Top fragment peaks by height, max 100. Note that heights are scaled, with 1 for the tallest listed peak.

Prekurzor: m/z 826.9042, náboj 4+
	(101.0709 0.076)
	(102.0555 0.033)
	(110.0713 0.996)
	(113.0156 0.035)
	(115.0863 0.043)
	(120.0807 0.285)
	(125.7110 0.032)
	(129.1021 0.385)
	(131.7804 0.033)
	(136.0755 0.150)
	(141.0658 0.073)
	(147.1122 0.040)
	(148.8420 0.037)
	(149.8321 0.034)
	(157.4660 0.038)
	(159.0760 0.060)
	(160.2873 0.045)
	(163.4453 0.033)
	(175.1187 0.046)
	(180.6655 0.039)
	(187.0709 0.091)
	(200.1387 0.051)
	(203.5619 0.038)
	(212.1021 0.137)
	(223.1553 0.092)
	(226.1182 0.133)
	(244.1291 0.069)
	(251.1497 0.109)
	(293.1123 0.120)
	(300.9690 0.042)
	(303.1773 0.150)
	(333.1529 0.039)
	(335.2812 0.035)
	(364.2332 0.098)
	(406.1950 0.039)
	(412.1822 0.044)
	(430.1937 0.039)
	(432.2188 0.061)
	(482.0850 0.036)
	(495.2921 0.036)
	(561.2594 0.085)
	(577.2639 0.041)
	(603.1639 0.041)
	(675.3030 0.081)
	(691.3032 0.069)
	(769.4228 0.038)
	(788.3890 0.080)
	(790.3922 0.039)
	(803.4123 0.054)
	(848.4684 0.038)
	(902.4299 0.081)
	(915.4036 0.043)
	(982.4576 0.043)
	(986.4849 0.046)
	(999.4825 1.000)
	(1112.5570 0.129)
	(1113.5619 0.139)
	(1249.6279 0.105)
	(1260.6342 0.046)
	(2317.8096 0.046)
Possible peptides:
1) ADN[Deamidated]KFNKEQQN[Deamidated]AFYEILHLPNLNEEQR: 40%
2) ADN[Deamidated]KFNKEQQNAFYEILHLPNLNEEQR picked at isotope +1: 20%
3) ADN[Deamidated]KFNKEQ[Deamidated]QNAFYEILHLPNLNEEQR: 15%
4) ADN[Deamidated]KFNKEQQ[Deamidated]NAFYEILHLPNLNEEQR: 15%
Taxon: Staphylococcus aureus | Observed mass: 3303.588 Da
Peak annotations, taking the likeliest candidate: 101.0709 -> imm(Q), 102.0555 -> imm(E), 110.0713 -> imm(H), 120.0807 -> imm(F), 136.0755 -> imm(Y), 159.0760 -> a2, 175.1187 -> y1, 187.0709 -> b2, 212.1021 -> int. PN, 223.1553 -> int. LH-CO, 244.1291 -> int. N[Deamidated]K, 251.1497 -> int. LH, 293.1123 -> int. YE, 303.1773 -> y2, 364.2332 -> int. ILH, 406.1950 -> int. YEI, 412.1822 -> b4-H2O, 430.1937 -> b4, 432.2188 -> y3, 561.2594 -> y4, 577.2639 -> b5, 675.3030 -> y5, 691.3032 -> b6, 788.3890 -> y6, 902.4299 -> y7, 915.4036 -> b15++, 982.4576 -> y8-NH3, 999.4825 -> y8, 1112.5570 -> y9, 1113.5619 -> y9 isotope, 1249.6279 -> y10

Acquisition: Biological source: Mus musculus. Experimental condition: strain: Fh1-/- clone 1 cell line; material: cells; genotype: Fh1 knockout; treatment: normal IgG pull-down; time: 48 hours culture; extract: RIME immunoprecipitation, on-bead tryptic digest. Proteolysis was carried out with trypsin. Instrument = Q Exactive HF; fragmentation = HCD.